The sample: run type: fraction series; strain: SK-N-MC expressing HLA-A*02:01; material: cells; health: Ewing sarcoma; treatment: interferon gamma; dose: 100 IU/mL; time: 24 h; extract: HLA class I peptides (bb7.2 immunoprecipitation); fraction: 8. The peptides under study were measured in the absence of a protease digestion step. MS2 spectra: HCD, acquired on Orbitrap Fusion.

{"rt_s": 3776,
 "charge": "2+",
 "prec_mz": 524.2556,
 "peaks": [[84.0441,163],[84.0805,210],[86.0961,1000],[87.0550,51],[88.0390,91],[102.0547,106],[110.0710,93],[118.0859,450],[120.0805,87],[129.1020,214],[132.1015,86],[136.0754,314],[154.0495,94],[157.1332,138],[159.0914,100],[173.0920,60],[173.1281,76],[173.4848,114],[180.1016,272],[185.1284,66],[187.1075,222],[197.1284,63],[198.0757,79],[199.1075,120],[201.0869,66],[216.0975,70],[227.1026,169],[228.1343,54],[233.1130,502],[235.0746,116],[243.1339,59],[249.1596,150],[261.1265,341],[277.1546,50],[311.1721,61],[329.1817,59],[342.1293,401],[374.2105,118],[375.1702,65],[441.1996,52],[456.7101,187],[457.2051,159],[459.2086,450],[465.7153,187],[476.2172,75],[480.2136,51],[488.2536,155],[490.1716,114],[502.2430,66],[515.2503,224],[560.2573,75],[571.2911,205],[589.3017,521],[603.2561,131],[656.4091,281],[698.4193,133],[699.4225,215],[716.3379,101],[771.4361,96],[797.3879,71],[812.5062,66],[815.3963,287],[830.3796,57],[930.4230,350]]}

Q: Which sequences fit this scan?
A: IM[Oxidation]LNTPEDV (prob. 99%)

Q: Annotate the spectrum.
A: 86.0961: L/I immonium | 589.3017: b5 | 233.1130: y2 | 118.0859: y1 | 459.2086: y4 | 342.1293: internal PED | 930.4230: b8 | 261.1265: b2 | 815.3963: b7 | 515.2503: precursor-H2O^2+ | 571.2911: b5-H2O | 227.1026: internal PE | 84.0441: E-H2O immonium | 488.2536: b4 | 199.1075: internal TP | 374.2105: b3 | 102.0547: E immonium | 88.0390: D immonium | 476.2172: internal M[Oxidation]LNT | 560.2573: y5 | 797.3879: b7-H2O | 216.0975: internal NT | 375.1702: internal M[Oxidation]LN | 197.1284: b2-CH4SO | 311.1721: internal LNT-H2O | 329.1817: internal LNT | 228.1343: internal LN | 441.1996: y4-H2O | 87.0550: N immonium

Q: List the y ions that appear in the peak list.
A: y1, y2, y4 and y5.

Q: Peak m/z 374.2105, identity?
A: Ion: b3. m/z: 374.2105. Corresponds to the first 3 residues (IML), charge 1+.

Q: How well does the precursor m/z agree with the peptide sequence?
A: Calculation gives m/z 524.2550, hence an error of +1.2 ppm.